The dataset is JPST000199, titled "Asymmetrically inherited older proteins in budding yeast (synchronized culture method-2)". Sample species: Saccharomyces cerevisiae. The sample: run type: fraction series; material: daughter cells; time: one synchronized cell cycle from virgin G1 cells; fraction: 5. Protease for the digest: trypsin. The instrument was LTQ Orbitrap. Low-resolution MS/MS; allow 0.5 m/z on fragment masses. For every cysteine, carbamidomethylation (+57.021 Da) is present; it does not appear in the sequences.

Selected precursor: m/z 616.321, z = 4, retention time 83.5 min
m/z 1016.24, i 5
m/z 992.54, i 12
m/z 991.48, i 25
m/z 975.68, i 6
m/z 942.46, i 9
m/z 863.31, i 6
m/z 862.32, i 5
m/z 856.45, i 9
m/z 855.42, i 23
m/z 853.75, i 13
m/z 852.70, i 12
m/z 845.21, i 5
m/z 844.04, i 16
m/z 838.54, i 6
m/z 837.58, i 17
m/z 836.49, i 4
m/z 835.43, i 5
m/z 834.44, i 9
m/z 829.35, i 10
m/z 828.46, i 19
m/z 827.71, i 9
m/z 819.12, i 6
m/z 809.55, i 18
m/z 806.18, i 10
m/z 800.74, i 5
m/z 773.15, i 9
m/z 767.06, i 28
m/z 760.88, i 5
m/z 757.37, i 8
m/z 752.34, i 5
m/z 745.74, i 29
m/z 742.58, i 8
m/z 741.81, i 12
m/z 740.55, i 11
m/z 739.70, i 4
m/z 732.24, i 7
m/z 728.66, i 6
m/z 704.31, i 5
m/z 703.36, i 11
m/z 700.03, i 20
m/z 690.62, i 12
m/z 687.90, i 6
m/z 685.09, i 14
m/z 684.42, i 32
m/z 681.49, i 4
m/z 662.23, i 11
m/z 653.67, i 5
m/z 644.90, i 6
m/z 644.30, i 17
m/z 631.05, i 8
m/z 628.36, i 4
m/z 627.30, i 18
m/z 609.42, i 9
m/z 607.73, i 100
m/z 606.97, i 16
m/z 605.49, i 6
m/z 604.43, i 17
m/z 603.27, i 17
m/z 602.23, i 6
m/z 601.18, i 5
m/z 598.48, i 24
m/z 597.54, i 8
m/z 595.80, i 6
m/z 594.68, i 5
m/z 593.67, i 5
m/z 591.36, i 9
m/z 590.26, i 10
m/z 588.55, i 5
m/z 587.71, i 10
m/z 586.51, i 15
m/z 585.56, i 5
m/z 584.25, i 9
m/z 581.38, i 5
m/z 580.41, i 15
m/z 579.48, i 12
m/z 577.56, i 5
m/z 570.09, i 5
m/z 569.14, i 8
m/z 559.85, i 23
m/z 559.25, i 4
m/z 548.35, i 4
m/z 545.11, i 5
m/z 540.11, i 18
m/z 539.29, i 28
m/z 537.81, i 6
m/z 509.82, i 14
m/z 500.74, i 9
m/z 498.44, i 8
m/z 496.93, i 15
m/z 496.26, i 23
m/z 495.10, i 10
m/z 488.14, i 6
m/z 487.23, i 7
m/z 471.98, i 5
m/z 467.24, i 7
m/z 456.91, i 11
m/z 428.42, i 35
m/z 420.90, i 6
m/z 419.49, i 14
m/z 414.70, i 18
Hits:
1) EVHLELMKDPISQDSLETIHK - almost certain, 99%
Molecular formula: C107H176N28O36S
Calculated mass: 2461.2523 Da
Share of listed intensity explained: 13%
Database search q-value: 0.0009
From protein: Carnitine O-acetyltransferase, mitochondrial (CAT2, P32796)
Residues: 305-325
Stretches of unproven order: E1-M7, P10-I11, S12-Q13, D14-S15, T18-K21
Identified fragments:
mz,ion
498.44,y4
627.30,y5
740.55,y6
942.46,y8
579.48,y10++
684.42,y12++
741.81,y13++
806.18,y14++
590.26,b5-H2O
703.36,b6-H2O
834.44,b7-H2O
628.36,y5 isotope
704.31,b6-H2O isotope
835.43,b7-H2O isotope